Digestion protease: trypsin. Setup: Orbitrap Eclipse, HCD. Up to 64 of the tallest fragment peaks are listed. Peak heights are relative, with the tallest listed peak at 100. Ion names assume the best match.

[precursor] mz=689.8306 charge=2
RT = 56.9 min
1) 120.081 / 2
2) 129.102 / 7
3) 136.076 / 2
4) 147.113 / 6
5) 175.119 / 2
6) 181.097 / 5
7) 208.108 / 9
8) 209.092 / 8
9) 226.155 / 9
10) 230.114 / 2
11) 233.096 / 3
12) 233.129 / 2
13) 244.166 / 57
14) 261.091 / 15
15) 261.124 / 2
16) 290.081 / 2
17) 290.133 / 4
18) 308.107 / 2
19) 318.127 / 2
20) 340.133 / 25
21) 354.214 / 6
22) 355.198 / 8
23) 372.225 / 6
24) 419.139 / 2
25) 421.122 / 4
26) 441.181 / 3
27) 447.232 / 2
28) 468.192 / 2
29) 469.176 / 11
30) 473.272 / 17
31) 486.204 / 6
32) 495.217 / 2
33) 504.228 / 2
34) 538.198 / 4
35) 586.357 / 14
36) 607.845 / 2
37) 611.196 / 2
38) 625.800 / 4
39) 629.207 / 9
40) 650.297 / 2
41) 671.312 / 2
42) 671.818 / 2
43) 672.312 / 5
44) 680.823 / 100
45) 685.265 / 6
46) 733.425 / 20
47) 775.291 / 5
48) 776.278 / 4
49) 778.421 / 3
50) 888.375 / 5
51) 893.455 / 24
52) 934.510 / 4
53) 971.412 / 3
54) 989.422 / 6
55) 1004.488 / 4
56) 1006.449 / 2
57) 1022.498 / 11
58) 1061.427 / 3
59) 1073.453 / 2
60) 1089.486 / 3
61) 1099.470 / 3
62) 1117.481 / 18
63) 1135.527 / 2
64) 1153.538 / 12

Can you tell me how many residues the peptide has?
11 amino acid residues.

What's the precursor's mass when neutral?
The m/z less the proton mass (1.00728), all multiplied by 2, is 1377.647 Da.

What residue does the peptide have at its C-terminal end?
K = lysine.

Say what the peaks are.
147.113 y1; 244.166 y2; 372.225 y3; 473.272 y4; 586.357 y5; 733.425 y6; 893.455 y7; 447.232 y7 2+; 1022.498 y8; 1153.538 y9; 625.800 y10 2+; 486.204 b4; 129.102 y1-H2O; 226.155 y2-H2O; 354.214 y3-H2O; 355.198 y3-NH3; 1004.488 y8-H2O; 1135.527 y9-H2O; 208.108 b2-H2O; 209.092 b2-NH3; 340.133 b3-NH3; 468.192 b4-H2O; 469.176 b4-NH3; 629.207 b5-NH3; 775.291 b6-H2O; 776.278 b6-NH3; 888.375 b7-H2O; 989.422 b8-H2O; 1117.481 b9-H2O; 680.823 precursor-H2O 2+; 230.114 internal TQ; 233.096 internal ME-CO; 261.091 internal ME; 290.081 internal EC(cam); 308.107 internal C(cam)F; 421.122 internal MEC(cam); 120.081 imm(F)

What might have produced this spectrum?
QPMEC(cam)FLTQPK (prob. 0.99)

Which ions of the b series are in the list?
b4.

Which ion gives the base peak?
The peak at m/z 680.823 comes from precursor-H2O 2+, that is, the whole peptide after loss of water.

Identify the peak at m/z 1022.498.
Identity of m/z 1022.498: y8 - the last 8 residues (ECFLTQPK), charge 1+.

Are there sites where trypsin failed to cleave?
Zero.